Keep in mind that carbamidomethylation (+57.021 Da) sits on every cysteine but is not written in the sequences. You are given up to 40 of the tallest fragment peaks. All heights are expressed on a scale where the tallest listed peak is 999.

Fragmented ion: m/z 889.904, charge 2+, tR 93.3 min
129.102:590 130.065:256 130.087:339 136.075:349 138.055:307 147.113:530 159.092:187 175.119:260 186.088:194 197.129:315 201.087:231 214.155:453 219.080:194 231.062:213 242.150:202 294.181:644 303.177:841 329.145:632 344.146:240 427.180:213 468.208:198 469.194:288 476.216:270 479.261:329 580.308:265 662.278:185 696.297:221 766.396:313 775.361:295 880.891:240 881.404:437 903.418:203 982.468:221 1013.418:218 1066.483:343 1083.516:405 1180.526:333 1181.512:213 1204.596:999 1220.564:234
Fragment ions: y1 = 147.113 | y2 = 294.181 | y4 = 479.261 | y5 = 580.308 | y6 = 766.396 | y7 = 881.404 | y8 = 982.468 | y9 = 1083.516 | y10 = 1220.564 | b2 = 231.062 | b3 = 344.146 | b6 = 696.297 | b9 = 1013.418 | y1-H2O = 129.102 | y1-NH3 = 130.087 | y9-NH3 = 1066.483 | b4-H2O = 427.180 | parent-H2O++ = 880.891 | internal GQ = 186.088 | imm. W = 159.092
Shortlist:
1. DDITNHTTDWTGQFK (very strong)
Matched intensity: 48% | Cleavages seen: 11 of 14 | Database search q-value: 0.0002 | From protein: D-2-hydroxyglutarate dehydrogenase, mitochondrial (dhgd-1, G5EE46) | Precursor neutral mass: 1777.793 Da

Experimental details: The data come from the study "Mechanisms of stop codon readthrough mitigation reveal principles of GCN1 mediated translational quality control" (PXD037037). Species in the dataset: Caenorhabditis elegans and Homo sapiens. Digestion of the proteins employed trypsin. Instrument used: Q Exactive HF. Fragmentation used: HCD.